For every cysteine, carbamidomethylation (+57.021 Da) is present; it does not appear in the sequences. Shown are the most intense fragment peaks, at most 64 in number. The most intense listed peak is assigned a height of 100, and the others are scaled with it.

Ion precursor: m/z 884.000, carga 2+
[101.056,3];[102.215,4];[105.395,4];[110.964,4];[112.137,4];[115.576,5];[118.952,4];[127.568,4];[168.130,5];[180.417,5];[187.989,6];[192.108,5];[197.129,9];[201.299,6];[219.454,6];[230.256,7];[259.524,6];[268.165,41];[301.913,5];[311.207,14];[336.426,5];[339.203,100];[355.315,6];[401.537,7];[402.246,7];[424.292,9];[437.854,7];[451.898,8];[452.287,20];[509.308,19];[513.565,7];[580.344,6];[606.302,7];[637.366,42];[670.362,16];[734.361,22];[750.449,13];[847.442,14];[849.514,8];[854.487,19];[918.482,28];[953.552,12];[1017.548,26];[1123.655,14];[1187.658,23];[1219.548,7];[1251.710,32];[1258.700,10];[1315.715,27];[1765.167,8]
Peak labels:
ion	m/z
y4	402.246
y6 +GM(+15.99)	606.302
y8 +GA	734.361
y9 +I	847.442
y10 +A	918.482
y11 +V	1017.548
y13 +GL	1187.658
y14 +A	1258.700
y15 +G	1315.715
b2 +(+26.02)-LG	197.129
b3 +A	268.165
b4 +A	339.203
b5 +I	452.287
b6 +G	509.308
b7 +A	580.344
b8 +G	637.366
b9 +L	750.449
b10 +V	849.514
y8-CH4SO	670.362
y10-CH4SO	854.487
y11-CH4SO	953.552
y13-CH4SO	1123.655
y15-CH4SO	1251.710
a4	311.207
a5	424.292
What it could be:
#1 (+26.02)-LGAAIGAGLVAIGAGM(+15.99)GIGR | 0.90
Theoretical neutral mass: 1765.9873 Da
Explained intensity: 80%
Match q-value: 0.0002
Species: Prevotella intermedia

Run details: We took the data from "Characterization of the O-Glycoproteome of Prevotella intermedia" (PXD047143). The sample was prepared from Prevotella intermedia ATCC 25611 = DSM 20706. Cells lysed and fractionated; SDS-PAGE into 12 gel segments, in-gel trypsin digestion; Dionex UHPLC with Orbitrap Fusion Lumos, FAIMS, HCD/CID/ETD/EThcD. Sample details: strain: ATCC 25611. Peptides were generated by digestion with trypsin. Recorded on Orbitrap Fusion Lumos.